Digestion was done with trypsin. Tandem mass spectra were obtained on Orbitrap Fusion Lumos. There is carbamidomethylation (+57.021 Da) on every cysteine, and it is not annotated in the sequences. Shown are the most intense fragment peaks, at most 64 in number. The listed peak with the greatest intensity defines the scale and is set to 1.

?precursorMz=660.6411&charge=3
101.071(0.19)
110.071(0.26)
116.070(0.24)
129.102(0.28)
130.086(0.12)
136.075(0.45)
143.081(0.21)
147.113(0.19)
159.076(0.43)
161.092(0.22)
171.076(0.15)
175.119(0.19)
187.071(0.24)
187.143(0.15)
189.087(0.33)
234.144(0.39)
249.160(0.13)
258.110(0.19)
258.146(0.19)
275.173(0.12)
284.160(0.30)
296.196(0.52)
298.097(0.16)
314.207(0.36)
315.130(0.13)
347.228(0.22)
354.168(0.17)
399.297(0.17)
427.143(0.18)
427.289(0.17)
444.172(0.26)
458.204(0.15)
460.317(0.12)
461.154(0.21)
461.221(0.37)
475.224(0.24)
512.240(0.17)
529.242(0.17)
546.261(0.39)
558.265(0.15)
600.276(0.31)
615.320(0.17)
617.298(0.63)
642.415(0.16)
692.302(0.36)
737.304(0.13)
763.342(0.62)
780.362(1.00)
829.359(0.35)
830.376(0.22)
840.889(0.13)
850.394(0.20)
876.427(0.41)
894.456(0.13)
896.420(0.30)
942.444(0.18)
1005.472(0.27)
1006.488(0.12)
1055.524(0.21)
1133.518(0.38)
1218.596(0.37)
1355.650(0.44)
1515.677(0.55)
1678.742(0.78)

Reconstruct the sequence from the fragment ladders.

With a charge of 3+, the precursor at m/z 660.6411 amounts to 1978.901 Da as a neutral molecule.

From a start of water plus a proton (19.018), the y ions read from the C-terminal end:
y1 147.113: +128.095 = K
y2 275.173: +128.060 = Q
y? 692.302: +417.129 = a gap, not read here
y? 829.359: +137.057 = H
y? 942.444: +113.085 = L/I
y? 1055.524: +113.080 = L/I
y? 1218.596: +163.072 = Y
y? 1355.650: +137.054 = H
y? 1515.677: +160.027 = C(+57.02)
y? 1678.742: +163.065 = Y
How far from the last y ion to MH+? 301.17 = a gap, not read here

These steps get as far as (301.17 Da)YCHYLLH(417.129 Da)QK, leaving the gaps open. Each L may be isoleucine.

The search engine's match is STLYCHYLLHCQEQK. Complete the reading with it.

301.17: STL, 301.164 by calculation
417.129: C[+57.0215]QE, 417.132 by calculation
The peptide's calculated mass is 1978.903 Da.

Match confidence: very strong, 99%
Peak labels: 101.07 imm Q, 110.07 imm H, 129.10 y1-H2O, 130.09 y1-NH3, 136.08 imm Y, 147.11 y1, 161.09 a2, 171.08 b2-H2O, 189.09 b2, 258.15 y2-NH3, 275.17 y2, 284.16 b3-H2O, 692.30 y5, 829.36 y6, 896.42 y13++, 942.44 y7, 1055.52 y8, 1218.60 y9, 1355.65 y10, 1515.68 y11, 1678.74 y12